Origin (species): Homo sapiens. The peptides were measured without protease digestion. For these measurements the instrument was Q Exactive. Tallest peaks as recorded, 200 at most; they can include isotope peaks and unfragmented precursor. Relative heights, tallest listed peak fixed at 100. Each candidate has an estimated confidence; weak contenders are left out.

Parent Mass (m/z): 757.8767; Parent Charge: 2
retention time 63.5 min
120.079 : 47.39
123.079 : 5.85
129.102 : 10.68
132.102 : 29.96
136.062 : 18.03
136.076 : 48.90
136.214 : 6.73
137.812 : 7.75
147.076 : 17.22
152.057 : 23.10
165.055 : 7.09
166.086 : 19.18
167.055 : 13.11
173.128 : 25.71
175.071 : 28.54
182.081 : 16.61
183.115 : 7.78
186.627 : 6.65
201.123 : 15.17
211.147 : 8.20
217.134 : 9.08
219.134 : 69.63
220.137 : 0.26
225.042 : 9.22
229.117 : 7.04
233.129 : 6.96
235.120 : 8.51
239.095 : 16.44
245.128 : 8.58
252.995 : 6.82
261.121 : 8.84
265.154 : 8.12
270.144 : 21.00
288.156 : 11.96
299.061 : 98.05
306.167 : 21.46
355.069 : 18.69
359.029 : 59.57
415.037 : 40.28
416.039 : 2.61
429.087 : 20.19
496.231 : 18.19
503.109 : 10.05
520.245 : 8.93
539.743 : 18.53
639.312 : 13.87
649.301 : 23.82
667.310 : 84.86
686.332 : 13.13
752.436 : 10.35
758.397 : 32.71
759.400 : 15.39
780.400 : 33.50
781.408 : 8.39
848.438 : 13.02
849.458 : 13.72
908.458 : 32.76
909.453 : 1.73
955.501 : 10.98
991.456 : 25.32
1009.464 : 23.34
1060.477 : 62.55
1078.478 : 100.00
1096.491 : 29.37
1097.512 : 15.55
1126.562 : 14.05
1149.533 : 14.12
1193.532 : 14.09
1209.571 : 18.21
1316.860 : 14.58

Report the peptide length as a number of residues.
It contains 15 residues.

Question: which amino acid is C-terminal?
The residue is leucine or isoleucine (L/I).

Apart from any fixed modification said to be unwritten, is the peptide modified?
None to report.

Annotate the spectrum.
immonium F 120.079
y1 132.102
immonium Y 136.076
y2-H2O 201.123
a2 217.134
y2 219.134
y2 isotope 220.137
b2 245.128
internal-ATP 270.144
y3-H2O 288.156
y3 306.167
a6 639.312
b6-H2O 649.301
b6 667.310
y9 848.438
b10-H2O 991.456
b10 1009.464
b11-H2O 1078.478
b11 1096.491
b12 1209.571

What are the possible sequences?
FPYSATPSGTSISSL
P(correct): 0.99

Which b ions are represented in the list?
b2, b6, b10, b11 and b12.

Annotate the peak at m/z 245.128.
The identity of the m/z 245.128 peak is b2: the first 2 residues (FP), charge 1+.

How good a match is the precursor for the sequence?
Error in ppm: +5.8 (calculated m/z 757.8723).